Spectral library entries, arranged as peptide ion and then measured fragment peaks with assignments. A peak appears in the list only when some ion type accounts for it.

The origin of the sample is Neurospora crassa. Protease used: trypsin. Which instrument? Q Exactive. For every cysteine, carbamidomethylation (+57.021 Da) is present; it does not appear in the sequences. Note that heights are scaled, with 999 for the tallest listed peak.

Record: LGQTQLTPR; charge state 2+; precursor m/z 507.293
• [101.071] 630 [imm Q]
• [112.087] 120 [imm R-NH3]
• [143.118] 200 [a2]
• [158.092] 171 [y1-NH3]
• [171.113] 285 [b2]
• [175.119] 750 [y1]
• [255.145] 477 [y2-NH3]
• [272.171] 689 [y2]
• [299.171] 160 [b3]
• [373.218] 416 [y3]
• [413.233] 288 [y7-H2O++]
• [486.303] 553 [y4]
• [597.340] 199 [y5-NH3]
• [614.362] 844 [y5]
• [715.409] 999 [y6]
• [843.464] 131 [y7]
• [883.454] 257 [y8-NH3]
• [900.487] 701 [y8]
Est. probability: 99%